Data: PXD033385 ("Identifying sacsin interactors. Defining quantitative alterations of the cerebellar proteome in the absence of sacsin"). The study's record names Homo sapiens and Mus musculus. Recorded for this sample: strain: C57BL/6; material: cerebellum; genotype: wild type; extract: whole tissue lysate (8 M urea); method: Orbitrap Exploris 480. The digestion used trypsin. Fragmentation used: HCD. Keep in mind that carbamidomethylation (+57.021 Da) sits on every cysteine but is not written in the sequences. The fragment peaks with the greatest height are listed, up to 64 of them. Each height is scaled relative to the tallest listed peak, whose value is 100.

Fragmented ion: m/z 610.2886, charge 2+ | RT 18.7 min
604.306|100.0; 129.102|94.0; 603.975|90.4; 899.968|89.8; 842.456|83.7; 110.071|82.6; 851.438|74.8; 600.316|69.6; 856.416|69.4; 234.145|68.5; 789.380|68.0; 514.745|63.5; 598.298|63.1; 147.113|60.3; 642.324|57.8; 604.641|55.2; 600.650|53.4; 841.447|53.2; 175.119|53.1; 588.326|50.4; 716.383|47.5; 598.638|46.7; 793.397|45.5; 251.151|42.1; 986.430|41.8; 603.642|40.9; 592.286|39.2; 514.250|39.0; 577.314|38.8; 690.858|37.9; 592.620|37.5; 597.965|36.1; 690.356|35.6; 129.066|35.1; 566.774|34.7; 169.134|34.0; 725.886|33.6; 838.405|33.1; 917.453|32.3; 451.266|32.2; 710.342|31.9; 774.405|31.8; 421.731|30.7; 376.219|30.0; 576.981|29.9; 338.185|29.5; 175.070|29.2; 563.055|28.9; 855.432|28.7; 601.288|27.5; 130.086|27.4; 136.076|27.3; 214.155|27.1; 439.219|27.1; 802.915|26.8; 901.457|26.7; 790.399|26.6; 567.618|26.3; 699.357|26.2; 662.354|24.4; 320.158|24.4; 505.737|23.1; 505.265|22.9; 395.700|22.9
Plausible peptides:
1. SSQQFHEAASK (near certain)
Mods: none
Elemental formula: C51H78N16O19
Calculated mass: 1218.5629 Da
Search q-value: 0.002
From protein: MICOS complex subunit Mic25 (Chchd6, Q91VN4)
Protein positions: 211-221
Observed mass: 1218.563 Da
Termini: one end was not made by the enzyme
Residues whose order the peaks leave open: none
Matched peaks:
604.306|100.0 (none); 129.102|94.0 (y1-H2O+); 603.975|90.4 (none); 899.968|89.8 (none); 842.456|83.7 (none); 110.071|82.6 (imm H); 851.438|74.8 (none); 600.316|69.6 (none); 856.416|69.4 (none); 234.145|68.5 (y2+); 789.380|68.0 (y7+); 514.745|63.5 (y9-NH3++); 598.298|63.1 (none); 147.113|60.3 (y1+); 642.324|57.8 (y6+); 604.641|55.2 (none); 600.650|53.4 (none); 841.447|53.2 (none); 175.119|53.1 (none); 588.326|50.4 (none); 716.383|47.5 (none); 598.638|46.7 (none); 793.397|45.5 (none); 251.151|42.1 (none); 986.430|41.8 (b9+); 603.642|40.9 (none); 592.286|39.2 (none); 514.250|39.0 (y9-H2O++); 577.314|38.8 (none); 690.858|37.9 (none); 592.620|37.5 (none); 597.965|36.1 (none); 690.356|35.6 (none); 129.066|35.1 (none); 566.774|34.7 (y10++); 169.134|34.0 (none); 725.886|33.6 (none); 838.405|33.1 (none); 917.453|32.3 (y8+); 451.266|32.2 (none); 710.342|31.9 (none); 774.405|31.8 (none); 421.731|30.7 (none); 376.219|30.0 (y4+); 576.981|29.9 (none); 338.185|29.5 (none); 175.070|29.2 (b2+); 563.055|28.9 (none); 855.432|28.7 (none); 601.288|27.5 (precursor-H2O++); 130.086|27.4 (y1-NH3+); 136.076|27.3 (none); 214.155|27.1 (none); 439.219|27.1 (none); 802.915|26.8 (none); 901.457|26.7 (none); 790.399|26.6 (none); 567.618|26.3 (none); 699.357|26.2 (none); 662.354|24.4 (none); 320.158|24.4 (none); 505.737|23.1 (none); 505.265|22.9 (y5+); 395.700|22.9 (none)